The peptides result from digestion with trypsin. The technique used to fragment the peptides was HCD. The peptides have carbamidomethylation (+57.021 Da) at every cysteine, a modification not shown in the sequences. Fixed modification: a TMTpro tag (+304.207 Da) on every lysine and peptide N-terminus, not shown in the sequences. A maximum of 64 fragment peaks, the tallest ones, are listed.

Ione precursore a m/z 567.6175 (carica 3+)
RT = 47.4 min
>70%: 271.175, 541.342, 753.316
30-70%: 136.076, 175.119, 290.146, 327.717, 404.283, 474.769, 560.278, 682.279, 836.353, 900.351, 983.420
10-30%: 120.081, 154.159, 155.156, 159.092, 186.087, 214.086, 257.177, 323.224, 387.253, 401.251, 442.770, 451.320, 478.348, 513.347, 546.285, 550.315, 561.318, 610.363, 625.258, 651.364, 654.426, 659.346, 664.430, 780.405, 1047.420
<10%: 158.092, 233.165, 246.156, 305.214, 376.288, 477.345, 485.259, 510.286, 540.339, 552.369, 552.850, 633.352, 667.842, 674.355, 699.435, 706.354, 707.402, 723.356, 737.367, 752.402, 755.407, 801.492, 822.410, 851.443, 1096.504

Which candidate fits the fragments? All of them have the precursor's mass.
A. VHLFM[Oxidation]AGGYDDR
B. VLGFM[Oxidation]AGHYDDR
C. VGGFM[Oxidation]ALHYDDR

Answer: A, VHLFM[Oxidation]AGGYDDR. Matched b and y fragment ions: 17 for A, 4 for B and 4 for C.

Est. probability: 99%
Matched peaks:
- 175.119: y1 +R
- 290.146: y2 +D
- 625.258: y5 +GYD
- 682.279: y6 +G
- 753.316: y7 +A
- 900.351: y8 +M[Oxidation]
- 1047.420: y9 +F
- 404.283: b1 +V
- 541.342: b2 +H
- 271.175: b2++
- 654.426: b3 +L
- 327.717: b3++
- 801.492: b4 +F
- 401.251: b4++
- 474.769: b5++ +M[Oxidation]
- 510.286: b6++ +A
- 706.354: b10++
- 158.092: y1-NH3
- 836.353: y8-CH4SO
- 983.420: y9-CH4SO
- 1096.504: y10-CH4SO
- 376.288: a1
- 513.347: a2
- 546.285: p-CH4SO+++
- 186.087: AGG internal
- 120.081: imm F
- 136.076: imm Y
- 305.214: tag ion